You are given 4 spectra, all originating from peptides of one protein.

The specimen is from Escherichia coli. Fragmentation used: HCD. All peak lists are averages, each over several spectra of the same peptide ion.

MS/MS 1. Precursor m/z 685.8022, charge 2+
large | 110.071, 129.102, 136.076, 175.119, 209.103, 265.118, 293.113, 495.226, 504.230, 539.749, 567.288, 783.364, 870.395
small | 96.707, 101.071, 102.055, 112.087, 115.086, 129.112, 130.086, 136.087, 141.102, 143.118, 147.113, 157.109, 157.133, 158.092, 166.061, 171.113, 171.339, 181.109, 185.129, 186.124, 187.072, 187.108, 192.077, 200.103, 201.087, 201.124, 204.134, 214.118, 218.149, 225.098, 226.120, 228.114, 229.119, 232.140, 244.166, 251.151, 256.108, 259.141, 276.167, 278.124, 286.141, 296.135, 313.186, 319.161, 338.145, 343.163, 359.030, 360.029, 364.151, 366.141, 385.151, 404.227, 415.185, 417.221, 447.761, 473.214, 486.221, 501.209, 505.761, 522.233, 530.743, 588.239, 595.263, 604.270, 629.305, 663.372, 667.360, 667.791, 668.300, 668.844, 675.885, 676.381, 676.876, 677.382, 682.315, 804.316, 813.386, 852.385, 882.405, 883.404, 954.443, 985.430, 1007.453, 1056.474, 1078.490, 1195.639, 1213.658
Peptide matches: {"YEAHSTDYQTR": "99%"}
Marked peaks: [(175.119, "y1+"), (276.167, "y2+"), (404.227, "y3+"), (567.288, "y4+"), (682.315, "y5+"), (783.364, "y6+"), (870.395, "y7+"), (1007.453, "y8+"), (504.230, "y8++"), (1078.490, "y9+"), (539.749, "y9++"), (604.270, "y10++"), (293.113, "b2+"), (364.151, "b3+"), (501.209, "b4+"), (588.239, "b5+"), (804.316, "b7+"), (157.109, "y1-H2O+"), (158.092, "y1-NH3+"), (259.141, "y2-NH3+"), (852.385, "y7-H2O+"), (495.226, "y8-H2O++"), (530.743, "y9-H2O++"), (595.263, "y10-H2O++"), (265.118, "a2+"), (473.214, "a4+"), (181.109, "int AH-CO"), (201.087, "int EA"), (209.103, "int AH"), (225.098, "int HS"), (278.124, "int AHS-H2O"), (296.135, "int AHS"), (338.145, "int EAH"), (101.071, "imm Q"), (102.055, "imm E"), (110.071, "imm H"), (112.087, "imm R-NH3"), (129.112, "imm R"), (136.076, "imm Y")]

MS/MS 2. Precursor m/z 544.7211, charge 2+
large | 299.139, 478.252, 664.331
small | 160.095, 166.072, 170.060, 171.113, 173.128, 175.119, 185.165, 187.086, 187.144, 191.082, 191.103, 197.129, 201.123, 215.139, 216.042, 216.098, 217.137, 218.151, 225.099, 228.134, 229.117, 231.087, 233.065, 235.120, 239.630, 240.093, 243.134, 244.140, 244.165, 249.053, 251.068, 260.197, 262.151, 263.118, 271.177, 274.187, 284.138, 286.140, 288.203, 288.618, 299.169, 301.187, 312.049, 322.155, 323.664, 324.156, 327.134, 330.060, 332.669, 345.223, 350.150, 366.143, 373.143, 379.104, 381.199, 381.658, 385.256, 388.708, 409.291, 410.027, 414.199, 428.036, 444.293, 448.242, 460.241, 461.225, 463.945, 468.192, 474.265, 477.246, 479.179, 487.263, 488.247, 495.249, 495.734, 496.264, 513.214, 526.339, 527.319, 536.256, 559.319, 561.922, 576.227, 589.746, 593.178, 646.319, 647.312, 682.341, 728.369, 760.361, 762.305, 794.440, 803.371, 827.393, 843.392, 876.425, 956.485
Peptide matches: {"YYWPH[+79.9663]SR": "99%"}
Marked peaks: [(175.119, "y1+"), (262.151, "y2+"), (479.179, "y3+"), (576.227, "y4+"), (288.618, "y4++"), (762.305, "y5+"), (381.658, "y5++"), (327.134, "b2+"), (513.214, "b3+"), (244.140, "y2-H2O+"), (373.143, "y5-NH3++"), (299.139, "a2+"), (495.734, "precursor-H3PO4++")]

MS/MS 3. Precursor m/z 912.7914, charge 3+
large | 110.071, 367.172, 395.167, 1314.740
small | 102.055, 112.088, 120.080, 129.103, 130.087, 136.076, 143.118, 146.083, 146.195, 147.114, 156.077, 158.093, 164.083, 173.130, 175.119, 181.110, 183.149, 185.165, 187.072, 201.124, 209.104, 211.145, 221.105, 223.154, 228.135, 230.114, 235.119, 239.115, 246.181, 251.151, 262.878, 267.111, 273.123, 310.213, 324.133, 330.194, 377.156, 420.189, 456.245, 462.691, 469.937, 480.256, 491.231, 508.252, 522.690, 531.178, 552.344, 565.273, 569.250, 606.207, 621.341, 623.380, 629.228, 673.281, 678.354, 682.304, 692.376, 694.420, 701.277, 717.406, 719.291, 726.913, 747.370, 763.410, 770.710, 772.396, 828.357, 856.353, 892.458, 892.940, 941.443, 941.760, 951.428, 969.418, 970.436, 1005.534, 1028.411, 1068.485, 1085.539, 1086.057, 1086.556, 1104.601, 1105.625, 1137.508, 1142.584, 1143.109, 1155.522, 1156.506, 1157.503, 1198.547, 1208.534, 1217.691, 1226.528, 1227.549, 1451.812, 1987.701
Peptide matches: {"AGEHIGIC[+57.0215]SVCSAHPLVIEAALAFDR": "99%"}
Marked peaks: [(175.119, "y1+"), (621.341, "y5+"), (692.376, "y6+"), (763.410, "y7+"), (892.458, "y8+"), (1005.534, "y9+"), (1104.601, "y10+"), (1217.691, "y11+"), (1314.740, "y12+"), (1451.812, "y13+"), (1086.556, "y20++"), (395.167, "b4+"), (508.252, "b5+"), (565.273, "b6+"), (678.354, "b7+"), (158.093, "y1-NH3+"), (273.123, "y2-NH3+"), (420.189, "y3-NH3+"), (491.231, "y4-NH3+"), (717.406, "y13-H2O++"), (377.156, "b4-H2O+"), (230.114, "a3+"), (367.172, "a4+"), (480.256, "a5+"), (181.110, "int AH-CO"), (183.149, "int PL-CO"), (187.072, "int GE"), (209.104, "int AH"), (211.145, "int PL"), (223.154, "int HI-CO"), (235.119, "int HP"), (239.115, "int EH-CO"), (251.151, "int HI"), (267.111, "int EH"), (310.213, "int PLV"), (324.133, "int GEH"), (552.344, "int PLVIE"), (623.380, "int PLVIEA"), (102.055, "imm E"), (110.071, "imm H"), (112.088, "imm R-NH3"), (120.080, "imm F")]

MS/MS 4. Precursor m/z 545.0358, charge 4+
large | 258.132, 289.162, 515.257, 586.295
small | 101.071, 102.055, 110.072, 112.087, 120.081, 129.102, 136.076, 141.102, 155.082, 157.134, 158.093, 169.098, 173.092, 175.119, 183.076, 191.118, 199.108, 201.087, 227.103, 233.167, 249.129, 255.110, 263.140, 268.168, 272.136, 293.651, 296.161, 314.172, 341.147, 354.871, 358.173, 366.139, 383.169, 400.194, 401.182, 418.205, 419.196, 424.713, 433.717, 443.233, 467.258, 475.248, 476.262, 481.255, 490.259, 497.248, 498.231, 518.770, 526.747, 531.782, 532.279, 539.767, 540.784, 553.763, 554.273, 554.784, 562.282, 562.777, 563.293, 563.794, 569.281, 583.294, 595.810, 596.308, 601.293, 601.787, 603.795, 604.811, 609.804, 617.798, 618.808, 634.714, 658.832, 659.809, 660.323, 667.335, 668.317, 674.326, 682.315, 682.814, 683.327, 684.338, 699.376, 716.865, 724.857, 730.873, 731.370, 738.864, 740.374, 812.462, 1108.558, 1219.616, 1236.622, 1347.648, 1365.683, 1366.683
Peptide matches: {"EAIFALAQIEQELIAPENR with a sodium ion in place of a proton (+21.982 Da); the site is not settled": "99%"}
Marked peaks: [(175.119, "y1+"), (289.162, "y2+"), (418.205, "y3+"), (515.257, "y4+"), (258.132, "y4++"), (586.295, "y5+"), (293.651, "y5++"), (699.376, "y6+"), (812.462, "y7+"), (667.335, "y11++"), (731.370, "y12++"), (201.087, "b2+"), (314.172, "b3+"), (532.279, "b5+"), (1108.558, "b10+"), (1236.622, "b11+"), (158.093, "y1-NH3+"), (272.136, "y2-NH3+"), (400.194, "y3-H2O+"), (401.182, "y3-NH3+"), (497.248, "y4-H2O+"), (498.231, "y4-NH3+"), (249.129, "y4-H2O++"), (601.787, "y10-H2O++"), (658.832, "y11-NH3++"), (183.076, "b2-H2O+"), (296.161, "b3-H2O+"), (443.233, "b4-H2O+"), (1347.648, "b12-H2O+"), (102.055, "a1+"), (173.092, "a2+"), (540.784, "precursor-NH3++++"), (141.102, "int AP-CO"), (169.098, "int AP"), (199.108, "int PE-CO"), (227.103, "int PE"), (341.147, "int PEN"), (101.071, "imm Q"), (112.087, "imm R-NH3"), (120.081, "imm F")]

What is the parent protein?
D-tagatose-1,6-bisphosphate aldolase subunit GatZ (gatZ, P0C8J8).

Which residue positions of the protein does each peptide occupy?
AGEHIGICSVCSAHPLVIEAALAFDR (10-35), YEAHSTDYQTR (254-264), EAIFALAQIEQELIAPENR (290-308), YYWPHSR (351-357).

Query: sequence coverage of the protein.
Coverage 15% (63/420 residues).